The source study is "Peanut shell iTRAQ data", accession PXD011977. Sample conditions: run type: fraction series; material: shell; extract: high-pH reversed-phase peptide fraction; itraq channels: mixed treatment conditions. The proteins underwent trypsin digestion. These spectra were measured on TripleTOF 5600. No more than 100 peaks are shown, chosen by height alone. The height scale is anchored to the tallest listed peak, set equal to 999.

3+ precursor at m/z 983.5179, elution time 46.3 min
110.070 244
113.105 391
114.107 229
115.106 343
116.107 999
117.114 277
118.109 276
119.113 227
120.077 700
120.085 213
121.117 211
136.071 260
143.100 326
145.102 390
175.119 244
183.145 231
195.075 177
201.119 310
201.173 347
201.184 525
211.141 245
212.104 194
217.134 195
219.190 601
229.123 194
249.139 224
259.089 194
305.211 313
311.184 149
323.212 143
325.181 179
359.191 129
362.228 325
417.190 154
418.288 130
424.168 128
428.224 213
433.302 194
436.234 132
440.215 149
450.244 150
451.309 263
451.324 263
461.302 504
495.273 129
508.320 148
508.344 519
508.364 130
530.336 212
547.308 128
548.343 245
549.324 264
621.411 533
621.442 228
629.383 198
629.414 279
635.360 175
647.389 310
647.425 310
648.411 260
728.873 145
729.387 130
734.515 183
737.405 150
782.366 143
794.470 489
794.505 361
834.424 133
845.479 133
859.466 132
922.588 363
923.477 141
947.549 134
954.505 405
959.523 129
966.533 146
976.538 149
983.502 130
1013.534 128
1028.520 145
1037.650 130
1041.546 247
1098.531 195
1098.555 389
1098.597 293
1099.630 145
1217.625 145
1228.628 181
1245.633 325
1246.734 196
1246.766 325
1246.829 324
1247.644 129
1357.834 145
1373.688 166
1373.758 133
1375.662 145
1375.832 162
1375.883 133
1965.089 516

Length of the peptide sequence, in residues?
A total of 22 residues.

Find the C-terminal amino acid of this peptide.
K (lysine).

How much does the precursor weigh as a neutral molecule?
Take the m/z, subtract 1.00728, multiply what remains by 3, and you get 2947.532 Da.

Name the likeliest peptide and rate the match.
[iTRAQ8plex]-GVSVFC[Carbamidomethyl]SGFQTVEPINTSILGK[iTRAQ8plex] 99%

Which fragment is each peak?
reporter ion at 113.105, reporter ion at 114.107, reporter ion at 115.106, reporter ion at 116.107, reporter ion at 117.114, reporter ion at 118.109, reporter ion at 119.113, reporter ion at 121.117, intact tag at 305.211, b1 at 362.228, a2 at 433.302, y1 at 451.324, b2 at 461.302, y2 at 508.344, b3-H2O at 530.336, b3 at 548.343, b4-H2O at 629.383, y4 at 734.515, b5 at 794.470, y6 at 922.588, b6 at 954.505, b7 at 1041.546, b8 at 1098.555, b9 at 1245.633, y9 at 1246.766, b10 at 1373.688, y10 at 1375.832

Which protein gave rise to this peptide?
Uncharacterized protein (Ahy_A01g001709, A0A445EP60), residues 62 to 83.

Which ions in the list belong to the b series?
b1, b2, b3, b5, b6, b7, b8, b9 and b10.